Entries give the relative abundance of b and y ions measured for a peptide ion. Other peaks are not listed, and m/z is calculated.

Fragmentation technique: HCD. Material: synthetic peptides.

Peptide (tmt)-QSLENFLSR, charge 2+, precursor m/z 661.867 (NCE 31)
175.119	72	y1
262.151	14	y2
358.229	69	b1
375.235	7	y3
445.261	28	b2
522.303	10	y4
558.345	31	b3
636.346	64	y5
687.387	72	b4
765.389	19	y6
801.430	100	b5
878.473	22	y7
948.499	94	b6
965.505	96	y8
1061.583	42	b7
1148.615	42	b8

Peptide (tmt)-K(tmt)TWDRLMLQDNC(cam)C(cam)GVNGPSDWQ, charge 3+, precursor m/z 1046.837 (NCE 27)
147.076	43	y1
333.156	29	y2
495.295	29	b4^2
632.267	29	y5
689.289	57	y6
695.407	14	b7^2
751.950	29	b8^2
803.332	29	y7
815.979	29	b9^2
873.492	71	b10^2
1010.529	14	b12^2
1119.055	14	b14^2
1168.589	100	b15^2
1225.611	100	b16^2
1254.122	43	b17^2
1346.164	14	b19^2
1403.677	29	b20^2

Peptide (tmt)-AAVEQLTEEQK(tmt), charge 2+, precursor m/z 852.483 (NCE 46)
301.207	83	b1
372.244	100	b2
376.276	21	y1
471.313	41	b3
504.334	12	y2
600.355	41	b4
633.377	6	y3
728.414	24	b5
762.419	3	y4
841.498	5	b6
863.467	4	y5
942.546	2	b7
976.551	1	y6
1071.588	1	b8

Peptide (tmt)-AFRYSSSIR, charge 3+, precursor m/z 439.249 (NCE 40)
175.119	100	y1
275.153	4	y5^2
288.203	11	y2
301.207	60	b1
302.692	22	b3^2
375.235	18	y3
384.224	4	b4^2
427.740	7	b5^2
434.735	3	y7^2
448.276	38	b2
462.267	38	y4
471.256	11	b6^2
508.270	8	y8^2
514.772	17	b7^2
549.299	58	y5
712.362	45	y6
941.504	3	b6
1028.536	2	b7

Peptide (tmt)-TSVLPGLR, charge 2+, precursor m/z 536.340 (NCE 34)
175.119	100	y1
288.203	3	y2
331.218	24	b1
345.224	2	y3
418.250	12	b2
442.277	24	y4
517.318	56	b3
555.361	11	y5
630.402	93	b4
654.430	8	y6
741.462	21	y7
784.477	25	b6
897.561	17	b7

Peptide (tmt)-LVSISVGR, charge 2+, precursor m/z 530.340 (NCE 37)
175.119	91	y1
232.140	13	y2
331.209	9	y3
343.254	80	b1
418.241	15	y4
442.323	45	b2
529.355	66	b3
531.325	12	y5
618.357	59	y6
642.439	50	b4
717.425	99	y7
729.471	100	b5
828.539	15	b6
885.561	38	b7